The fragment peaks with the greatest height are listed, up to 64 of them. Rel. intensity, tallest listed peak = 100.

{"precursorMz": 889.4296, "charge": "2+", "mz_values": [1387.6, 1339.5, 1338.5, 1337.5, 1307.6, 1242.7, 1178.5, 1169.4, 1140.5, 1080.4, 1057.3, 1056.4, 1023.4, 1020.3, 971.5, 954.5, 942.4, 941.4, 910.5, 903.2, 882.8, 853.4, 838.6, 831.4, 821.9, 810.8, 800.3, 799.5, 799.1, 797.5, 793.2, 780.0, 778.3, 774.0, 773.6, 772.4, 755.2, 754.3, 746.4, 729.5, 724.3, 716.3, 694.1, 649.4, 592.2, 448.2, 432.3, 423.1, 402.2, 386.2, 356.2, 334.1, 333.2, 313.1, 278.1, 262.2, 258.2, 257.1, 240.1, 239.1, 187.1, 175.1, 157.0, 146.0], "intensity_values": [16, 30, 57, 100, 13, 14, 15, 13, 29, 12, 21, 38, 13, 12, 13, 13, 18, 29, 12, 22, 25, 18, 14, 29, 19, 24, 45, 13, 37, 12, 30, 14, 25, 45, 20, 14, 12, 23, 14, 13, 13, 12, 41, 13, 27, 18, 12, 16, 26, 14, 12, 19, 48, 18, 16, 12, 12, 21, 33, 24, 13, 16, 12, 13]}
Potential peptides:
* AIQQPALDYWSGDSAR: confident
Modified residues: none; Chemical formula: C78H116N22O26; Explained intensity: 33%; Bonds covered: 11 of 15; From protein: Probable fructose-bisphosphate aldolase class 1 (Tery_1687, Q114W6); Precursor neutral mass: 1776.845 Da
Peak identities: 157.0 [y1-H2O or a2], 175.1 [y1], 313.1 [b3], 333.2 [y3], 423.1 [b4-H2O], 448.2 [y4], 592.2 [y6], 778.3 [y7], 797.5 [y14++], 941.4 [y8], 942.4 [y8 M+1], 1056.4 [y9], 1057.3 [y9 M+1], 1169.4 [y10], 1337.5 [y12], 1338.5 [y12 M+1]

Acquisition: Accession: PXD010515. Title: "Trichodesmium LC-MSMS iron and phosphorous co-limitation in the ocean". Sample source (organism): Trichodesmium erythraeum IMS101. The sample: strain: IMS101. The protease used was trypsin. Instrument: Orbitrap Fusion. Low-resolution MS/MS; allow 0.5 m/z on fragment masses.